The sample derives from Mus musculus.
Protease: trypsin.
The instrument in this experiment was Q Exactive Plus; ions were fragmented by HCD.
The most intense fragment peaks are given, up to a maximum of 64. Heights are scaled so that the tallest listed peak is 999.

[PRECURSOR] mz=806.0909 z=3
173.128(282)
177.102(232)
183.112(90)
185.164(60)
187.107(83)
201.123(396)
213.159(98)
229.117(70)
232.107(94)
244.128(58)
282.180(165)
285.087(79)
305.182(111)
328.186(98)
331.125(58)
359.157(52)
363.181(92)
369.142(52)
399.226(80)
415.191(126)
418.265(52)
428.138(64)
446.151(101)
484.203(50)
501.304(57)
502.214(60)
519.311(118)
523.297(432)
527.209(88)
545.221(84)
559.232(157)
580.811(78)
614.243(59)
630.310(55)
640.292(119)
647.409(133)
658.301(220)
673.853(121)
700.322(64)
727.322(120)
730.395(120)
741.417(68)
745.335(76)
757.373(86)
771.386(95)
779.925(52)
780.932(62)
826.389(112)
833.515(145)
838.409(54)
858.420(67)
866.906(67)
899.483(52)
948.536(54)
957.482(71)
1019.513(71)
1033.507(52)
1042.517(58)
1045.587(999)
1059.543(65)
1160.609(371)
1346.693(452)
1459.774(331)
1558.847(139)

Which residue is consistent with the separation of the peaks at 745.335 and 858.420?
The residue matching the gap of 113.085 is leucine or isoleucine (L/I), residue mass 113.084.

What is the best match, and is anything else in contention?
ISVGSDADLVIWDPDSVKTISAK
Probability: 0.99

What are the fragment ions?
173.128  a2
183.112  b2-H2O
185.164  internal LV-CO
187.107  internal SV
201.123  b2
213.159  internal LV
229.117  internal DL
244.128  internal SVG
282.180  b3-H2O
305.182  y3
328.186  internal DLV
331.125  internal GSDA
359.157  internal VGSD
399.226  internal ADLV
418.265  y4
501.304  y5-H2O
519.311  y5
523.297  y10(2+)
580.811  y11(2+)
630.310  b7
647.409  y6
673.853  y12(2+)
727.322  b8-H2O
730.395  y13(2+)
745.335  b8
779.925  y14(2+)
833.515  y8
858.420  b9
948.536  y9
957.482  b10
1045.587  y10
1160.609  y11
1346.693  y12
1459.774  y13
1558.847  y14

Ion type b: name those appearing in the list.
b2, b7, b8, b9 and b10.